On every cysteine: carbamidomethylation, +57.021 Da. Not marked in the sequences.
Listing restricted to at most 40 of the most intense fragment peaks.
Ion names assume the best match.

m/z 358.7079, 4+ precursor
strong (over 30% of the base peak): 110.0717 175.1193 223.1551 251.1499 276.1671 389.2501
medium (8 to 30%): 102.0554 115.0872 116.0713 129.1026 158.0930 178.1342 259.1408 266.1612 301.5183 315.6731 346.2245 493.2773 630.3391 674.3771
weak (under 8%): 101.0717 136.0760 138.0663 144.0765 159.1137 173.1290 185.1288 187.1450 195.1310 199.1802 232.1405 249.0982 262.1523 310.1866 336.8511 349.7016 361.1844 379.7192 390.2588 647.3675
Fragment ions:
110.0717: H immonium
276.1671: y2
175.1193: y1
223.1551: a2
251.1499: b2
389.2501: y3
346.2245: b3-H2O
493.2773: b4
259.1408: y2-NH3
158.0930: y1-NH3
630.3391: b5
102.0554: E immonium
266.1612: HK internal
674.3771: y6
315.6731: b5++
195.1310: y3++
379.7192: b6++
Top hit: HLLEHKPSTLTR
Estimated probability: 99%
Other possibilities: none
PTMs: none | Elemental formula: C63H106N20O18 | Theoretical neutral mass: 1430.7994 Da | Explained intensity: 73% | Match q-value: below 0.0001 | Protein: Large ribosomal subunit protein bL35 (rpmI, A0ABY6I2H5) | Taxon: Streptomyces peucetius | Observed mass: 1430.802 Da | Residues whose order the peaks leave open: H1-L2, L3-E4, P7-T9

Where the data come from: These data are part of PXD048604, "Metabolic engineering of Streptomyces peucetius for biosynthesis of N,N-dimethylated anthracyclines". Species of origin: Streptomyces peucetius subsp. caesius. The protease here was trypsin. Mass spectrometer: Q Exactive HF. Fragmentation method: HCD.